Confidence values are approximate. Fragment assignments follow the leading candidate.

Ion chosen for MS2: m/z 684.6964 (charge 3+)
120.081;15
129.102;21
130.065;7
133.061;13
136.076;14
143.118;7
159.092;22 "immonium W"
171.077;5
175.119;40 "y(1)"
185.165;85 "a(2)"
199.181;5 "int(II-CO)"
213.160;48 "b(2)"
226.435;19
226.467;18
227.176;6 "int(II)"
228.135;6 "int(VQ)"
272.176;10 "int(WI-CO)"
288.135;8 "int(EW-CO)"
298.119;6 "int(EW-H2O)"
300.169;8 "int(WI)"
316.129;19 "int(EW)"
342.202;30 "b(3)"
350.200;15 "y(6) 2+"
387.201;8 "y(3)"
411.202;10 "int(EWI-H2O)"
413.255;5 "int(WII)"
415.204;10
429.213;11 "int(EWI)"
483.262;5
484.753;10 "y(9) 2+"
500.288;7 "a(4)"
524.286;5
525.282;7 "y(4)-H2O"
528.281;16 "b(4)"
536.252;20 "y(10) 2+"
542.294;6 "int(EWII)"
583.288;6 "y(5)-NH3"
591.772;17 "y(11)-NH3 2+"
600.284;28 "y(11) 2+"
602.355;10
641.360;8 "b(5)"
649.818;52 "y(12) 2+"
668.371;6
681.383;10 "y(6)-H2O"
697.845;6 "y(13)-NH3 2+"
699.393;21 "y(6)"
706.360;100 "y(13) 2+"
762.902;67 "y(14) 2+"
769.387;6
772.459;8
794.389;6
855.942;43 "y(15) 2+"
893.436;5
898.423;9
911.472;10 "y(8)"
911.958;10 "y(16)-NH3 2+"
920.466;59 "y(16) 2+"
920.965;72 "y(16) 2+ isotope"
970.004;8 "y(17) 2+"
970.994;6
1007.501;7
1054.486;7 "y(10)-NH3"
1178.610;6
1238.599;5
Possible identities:
1. LVEWIIVQCGPDVGRPDR (high)
Modified residues: none
Formula: C91H146N26O26S
Monoisotopic mass: 2051.0622 Da
Error: +2.5 ppm
Source protein: Transgelin (TAGLN, Q01995)
Protein's organism: Homo sapiens
Measured neutral mass: 2051.067 Da
Residues whose order the peaks leave open: P11-D12, V13-R15, P16-D17

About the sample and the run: Sample: Homo sapiens. Sample details: material: decellularized placental extracellular matrix. The enzyme used for digestion was trypsin. Acquisition instrument: Orbitrap Exploris 480.